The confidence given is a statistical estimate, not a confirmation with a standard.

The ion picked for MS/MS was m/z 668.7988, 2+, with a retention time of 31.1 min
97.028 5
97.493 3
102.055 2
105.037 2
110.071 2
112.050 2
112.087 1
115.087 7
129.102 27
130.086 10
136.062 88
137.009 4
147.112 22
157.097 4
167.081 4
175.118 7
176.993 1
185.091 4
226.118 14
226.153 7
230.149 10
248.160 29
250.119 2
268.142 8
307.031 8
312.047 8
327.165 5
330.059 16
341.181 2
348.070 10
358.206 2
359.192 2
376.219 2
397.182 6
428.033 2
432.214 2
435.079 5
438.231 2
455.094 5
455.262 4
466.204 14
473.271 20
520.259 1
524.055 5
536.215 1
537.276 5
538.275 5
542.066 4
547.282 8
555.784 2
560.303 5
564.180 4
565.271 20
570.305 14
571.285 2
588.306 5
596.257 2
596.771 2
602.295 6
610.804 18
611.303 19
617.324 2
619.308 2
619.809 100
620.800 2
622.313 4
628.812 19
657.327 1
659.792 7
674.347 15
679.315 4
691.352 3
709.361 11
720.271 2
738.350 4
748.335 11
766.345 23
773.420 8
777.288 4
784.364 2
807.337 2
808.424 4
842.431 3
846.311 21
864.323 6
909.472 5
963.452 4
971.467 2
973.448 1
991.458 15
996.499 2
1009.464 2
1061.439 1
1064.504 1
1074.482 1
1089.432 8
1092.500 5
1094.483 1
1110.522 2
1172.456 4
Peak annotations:
147.112 y1 +K
248.160 y2 +T
376.219 y3 +Q
473.271 y4 +P
560.303 y5 +S
617.324 y6 +G
674.347 y7 +G
773.420 y8 +V
268.142 b2 +(-17.03)-QR
397.182 b3 +E
564.180 b4 +S(+79.97)
720.271 b6 +VG
777.288 b7 +G
864.323 b8 +S
1089.432 b10 +PQ
129.102 y1-H2O
130.086 y1-NH3
230.149 y2-H2O
358.206 y3-H2O
359.192 y3-NH3
455.262 y4-H2O
842.431 y9-H3PO4
466.204 b4-H3PO4
565.271 b5-H3PO4
679.315 b7-H3PO4
766.345 b8-H3PO4
846.311 b8-H2O
991.458 b10-H3PO4
536.215 b10-H2O^2
1092.500 b11-H3PO4
1061.439 a10
619.809 precursor-H3PO4^2
659.792 precursor-H2O^2
157.097 internal VG
167.081 internal SP-H2O
185.091 internal SP
226.118 internal PQ
327.165 internal PQT
102.055 imm. E
112.087 imm. R-NH3
Best hit: (-17.03)-QRES(+79.97)VGGSPQTK
Confidence: 99%
PTMs: cyclisation to pyroglutamate on the N-terminus and phosphorylation on S4; Error: +0.8 ppm; Intensity explained: 54%; Backbone bonds with an ion: 10 of 11; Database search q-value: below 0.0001; Precursor neutral mass: 1335.583 Da; Order not shown by the fragments: Q1-R2

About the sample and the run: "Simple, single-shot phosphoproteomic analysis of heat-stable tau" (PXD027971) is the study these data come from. The study's record names Macaca mulatta and Rattus norvegicus. The proteins had been digested by trypsin. The instrument was Q Exactive.